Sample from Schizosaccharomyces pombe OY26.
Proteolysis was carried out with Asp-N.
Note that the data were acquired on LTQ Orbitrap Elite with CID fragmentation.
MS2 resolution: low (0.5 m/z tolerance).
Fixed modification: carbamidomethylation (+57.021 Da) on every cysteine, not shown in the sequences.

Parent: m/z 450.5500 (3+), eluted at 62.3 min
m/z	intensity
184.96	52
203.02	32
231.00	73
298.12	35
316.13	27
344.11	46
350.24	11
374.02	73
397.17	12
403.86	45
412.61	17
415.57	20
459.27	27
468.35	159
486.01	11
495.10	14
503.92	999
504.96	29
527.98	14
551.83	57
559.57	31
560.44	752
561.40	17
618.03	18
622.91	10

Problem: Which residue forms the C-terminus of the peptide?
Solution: Threonine (T).

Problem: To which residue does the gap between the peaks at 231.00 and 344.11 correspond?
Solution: The match is leucine or isoleucine (L/I): gap 113.11, residue mass 113.08.

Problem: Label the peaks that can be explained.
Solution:
203.02  a2
231.00  b2
316.13  a3
344.11  b3
374.02  y10³⁺
403.86  y7²⁺
459.27  y8-H2O²⁺
468.35  y8²⁺
503.92  y9²⁺
560.44  y10²⁺

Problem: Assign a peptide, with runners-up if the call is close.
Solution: DDIAEAAERKMT
Certainty: confident, 99%
Competing matches: none in contention